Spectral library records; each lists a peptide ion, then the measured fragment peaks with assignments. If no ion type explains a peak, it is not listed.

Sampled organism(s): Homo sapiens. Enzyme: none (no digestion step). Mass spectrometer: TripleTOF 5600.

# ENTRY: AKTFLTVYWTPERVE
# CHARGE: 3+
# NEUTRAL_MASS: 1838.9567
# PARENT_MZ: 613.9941
# m/z  RelativeIntensity %  Ion
136.0760  20  immonium Y
159.0930  20  immonium W
315.1640  19  y5(2+)
386.2010  5  y3-17
403.2320  5  y3
532.2670  8  y4
629.3240  100  y5
644.3810  5  b6-18
662.3840  5  b6
730.3690  43  y6
743.4400  6  b7-18
761.4500  13  b7
898.4400  5  y7-18
916.4530  21  y7
924.5140  13  b8
1110.5880  5  b9
1211.6310  8  b10
Match confidence: almost certain

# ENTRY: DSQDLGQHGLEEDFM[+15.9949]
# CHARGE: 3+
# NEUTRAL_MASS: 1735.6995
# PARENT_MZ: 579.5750
# m/z  RelativeIntensity %  Ion
110.0710  22  immonium H
120.0820  69  immonium F
166.0520  100  y1
175.0690  28  a2
203.0650  20  b2
249.1230  26  y2-64
313.1190  76  y2
428.1410  17  y3
446.1500  27  b4
559.2410  15  b5
1178.4650  18  y10
1406.5880  28  y12
1424.5930  62  b13
1571.6470  18  b14
1736.6990  43  p
Match confidence: almost certain

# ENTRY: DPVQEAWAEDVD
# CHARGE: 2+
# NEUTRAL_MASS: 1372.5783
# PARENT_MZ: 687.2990
# m/z  RelativeIntensity %  Ion
312.1580  43  b3
316.1110  32  int. AED
329.1460  23  int. QEA
440.2110  42  b4
454.2300  29  int. PVQE
525.2650  25  int. PVQEA
569.2550  58  b5
640.2900  100  b6
826.3750  71  b7
897.4110  57  b8
1026.4510  42  b9
1141.4840  79  b10
Match confidence: almost certain